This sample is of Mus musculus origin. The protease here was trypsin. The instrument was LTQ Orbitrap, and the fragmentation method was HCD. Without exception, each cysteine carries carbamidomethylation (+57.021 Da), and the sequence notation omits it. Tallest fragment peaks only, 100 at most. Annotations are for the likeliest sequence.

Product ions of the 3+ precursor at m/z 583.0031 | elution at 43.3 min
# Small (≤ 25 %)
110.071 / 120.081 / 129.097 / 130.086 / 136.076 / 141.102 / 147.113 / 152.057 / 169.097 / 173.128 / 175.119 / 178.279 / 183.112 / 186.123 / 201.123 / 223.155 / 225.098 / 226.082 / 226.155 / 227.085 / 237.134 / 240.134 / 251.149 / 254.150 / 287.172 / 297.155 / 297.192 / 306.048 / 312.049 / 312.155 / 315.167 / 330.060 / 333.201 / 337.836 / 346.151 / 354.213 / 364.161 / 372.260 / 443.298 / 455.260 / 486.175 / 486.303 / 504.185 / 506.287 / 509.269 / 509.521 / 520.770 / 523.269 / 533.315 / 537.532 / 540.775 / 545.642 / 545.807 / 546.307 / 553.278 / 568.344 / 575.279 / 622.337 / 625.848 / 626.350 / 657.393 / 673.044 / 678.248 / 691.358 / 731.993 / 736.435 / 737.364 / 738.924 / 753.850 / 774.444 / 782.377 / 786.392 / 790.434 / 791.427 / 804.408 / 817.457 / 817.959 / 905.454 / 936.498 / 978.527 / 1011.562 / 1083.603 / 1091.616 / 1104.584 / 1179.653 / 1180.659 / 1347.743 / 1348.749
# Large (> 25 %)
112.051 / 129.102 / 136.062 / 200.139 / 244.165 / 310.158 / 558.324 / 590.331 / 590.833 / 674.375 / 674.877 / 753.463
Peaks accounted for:
y1-H2O	129.102
y1-NH3	130.086
y1	147.113
a2	173.128
b2-H2O	183.112
b2	201.123
y2-H2O	226.155
int. APA	240.134
y2	244.165
b3-H2O	254.150
int. SAK	287.172
int. AKP	297.192
int. DAK	315.167
b7^2	333.201
y3	372.260
y4	443.298
y7^2	506.287
int. PAK[Biotin]	523.269
b9^2	545.807
y5	558.324
b6	568.344
y9^2	590.331
y9^2 isotope	590.833
int. PAK[Biotin]V	622.337
y10^2	625.848
y6	657.393
y11^2	674.375
y11^2 isotope	674.877
int. PAPAK[Biotin]	691.358
b8	736.435
int. PAK[Biotin]VD	737.364
y14^2	817.457
y14^2 isotope	817.959
y7	1011.562
y9	1179.653
y9 isotope	1180.659
y11	1347.743
y11 isotope	1348.749
Hits: {"LSAKPAPAK[Biotin]VDAKPK": 0.90}
Chemical formula: C79H135N21O21S
Calculated monoisotopic mass: 1745.9862 Da
Intensity explained: 54%
Bonds covered: 13 of 14
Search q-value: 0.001
Organism: Mus musculus
Precursor neutral mass: 1745.987 Da
Order not fixed by the main ion series: A3-K4